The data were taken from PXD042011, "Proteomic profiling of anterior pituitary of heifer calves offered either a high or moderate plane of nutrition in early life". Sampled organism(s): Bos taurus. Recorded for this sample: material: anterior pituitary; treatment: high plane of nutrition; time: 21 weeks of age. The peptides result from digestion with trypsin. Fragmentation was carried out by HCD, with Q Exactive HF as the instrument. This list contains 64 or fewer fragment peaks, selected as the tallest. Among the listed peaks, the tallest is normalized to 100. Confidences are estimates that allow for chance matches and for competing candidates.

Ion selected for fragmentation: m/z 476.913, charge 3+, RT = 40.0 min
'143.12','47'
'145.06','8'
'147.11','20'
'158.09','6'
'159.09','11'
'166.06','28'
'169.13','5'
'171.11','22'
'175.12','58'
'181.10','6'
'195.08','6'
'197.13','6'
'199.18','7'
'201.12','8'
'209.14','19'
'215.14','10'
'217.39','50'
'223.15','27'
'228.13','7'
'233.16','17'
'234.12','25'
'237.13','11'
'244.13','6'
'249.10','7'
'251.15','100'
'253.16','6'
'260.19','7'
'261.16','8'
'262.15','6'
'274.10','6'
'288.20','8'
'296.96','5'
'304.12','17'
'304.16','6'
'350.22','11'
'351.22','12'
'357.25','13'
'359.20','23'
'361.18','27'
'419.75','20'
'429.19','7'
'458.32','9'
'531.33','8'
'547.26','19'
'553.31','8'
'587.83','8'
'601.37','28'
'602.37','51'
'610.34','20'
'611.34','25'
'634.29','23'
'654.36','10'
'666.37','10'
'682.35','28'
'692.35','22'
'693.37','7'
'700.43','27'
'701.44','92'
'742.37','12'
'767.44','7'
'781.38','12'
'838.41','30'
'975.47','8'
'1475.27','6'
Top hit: LRPEGELSWADR
Conf.: 99%
Mods: none
Monoisotopic mass: 1427.7157 Da
Matched intensity: 18%
Bond coverage: 6 of 11
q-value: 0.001
Protein: Hyaluronidase-2 (HYAL2, Q8SQG8)
Precursor neutral mass: 1427.717 Da
Residues whose order the peaks leave open: L1-G5, A10-D11
Explained peaks:
ion	m/z
y1	175.12
y3	361.18
y3 2+	181.10
y4	547.26
y5	634.29
b5	553.31
b6	682.35
y1-NH3	158.09
b3-NH3	350.22
a6	654.36
W immonium	159.09